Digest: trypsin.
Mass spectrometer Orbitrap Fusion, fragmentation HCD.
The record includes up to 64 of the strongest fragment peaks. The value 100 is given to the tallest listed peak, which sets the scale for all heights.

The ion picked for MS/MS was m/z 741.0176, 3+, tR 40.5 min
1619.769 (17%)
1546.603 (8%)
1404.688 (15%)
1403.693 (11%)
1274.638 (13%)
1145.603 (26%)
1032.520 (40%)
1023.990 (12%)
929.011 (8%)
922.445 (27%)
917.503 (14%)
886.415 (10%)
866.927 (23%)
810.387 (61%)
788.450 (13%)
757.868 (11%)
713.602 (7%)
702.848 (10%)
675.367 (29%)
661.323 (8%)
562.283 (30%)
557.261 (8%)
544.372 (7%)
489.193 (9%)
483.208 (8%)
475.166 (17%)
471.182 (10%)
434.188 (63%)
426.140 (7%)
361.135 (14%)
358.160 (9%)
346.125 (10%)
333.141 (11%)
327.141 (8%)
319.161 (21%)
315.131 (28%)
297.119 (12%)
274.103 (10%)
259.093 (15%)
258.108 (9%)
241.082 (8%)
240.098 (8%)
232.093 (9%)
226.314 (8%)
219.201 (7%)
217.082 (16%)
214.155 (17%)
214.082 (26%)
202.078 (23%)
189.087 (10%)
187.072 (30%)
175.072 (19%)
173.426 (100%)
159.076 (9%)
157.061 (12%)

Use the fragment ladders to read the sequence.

The precursor sits at m/z 741.0176 with charge 3+, so the neutral mass is 2220.031 Da.

y series (read from the C-terminus; start 19.018, water plus a proton):
y ion 319.161: +300.143 = residues not identified by this step
y ion 434.188: +115.027 = D
y ion 562.283: +128.095 = K
y ion 675.367: +113.084 = L/I
y ion 788.450: +113.083 = L/I
y ion 917.503: +129.053 = E
y ion 1032.520: +115.017 = D
y ion 1145.603: +113.083 = L/I
y ion 1274.638: +129.035 = E
y ion 1403.693: +129.055 = E
y ion 1619.769: +216.076 = a gap that fits C + L/I, or D + T, or E + S (order open)
From the last y ion up to MH+: 601.27 = residues not identified by this step

b series read N-terminus first; origin at a proton (1.007):
b2 175.072: +174.065 = a gap that fits A + C, or S + S (order open)
b3 232.093: +57.021 = G
b4 361.135: +129.042 = E
b5 489.193: +128.058 = Q

Between the cleavages of b 489.193 and y 1619.769, by the precursor mass: 113.08 = L/I

Sequence with mass gaps: (174.065 Da)GEQL(216.076 Da)EELDELLKD(300.143 Da). L = Leu or Ile.

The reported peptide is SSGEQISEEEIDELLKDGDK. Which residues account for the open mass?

174.065 = SS (calculated 174.064)
216.076 = SE (calculated 216.075)
300.143 = GDK (calculated 300.143)
The peptide's calculated mass is 2220.028 Da.

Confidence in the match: very strong
Peak assignments: 157.061: b2-H2O, 159.076: internal GE-CO, 175.072: b2, 187.072: internal GE, 189.087: internal SE-CO, 214.082: b3-H2O, 217.082: internal SE, 232.093: b3, 240.098: internal EQ-H2O, 241.082: internal EE-H2O, 258.108: internal EQ, 259.093: internal EE, 274.103: internal SGE, 297.119: internal GEQ-H2O, 315.131: internal GEQ, 319.161: y3, 333.141: a4, 346.125: internal SEE, 358.160: internal EID, 361.135: b4, 434.188: y4, 471.182: b5-H2O, 475.166: internal SEEE, 489.193: b5, 562.283: y5, 675.367: y6, 757.868: y13-H2O²⁺, 788.450: y7, 810.387: y14²⁺, 866.927: y15²⁺, 917.503: y8, 922.445: y16-NH3²⁺, 1023.990: y18²⁺, 1032.520: y9, 1145.603: y10, 1274.638: y11, 1403.693: y12, 1404.688: y12+i, 1619.769: y14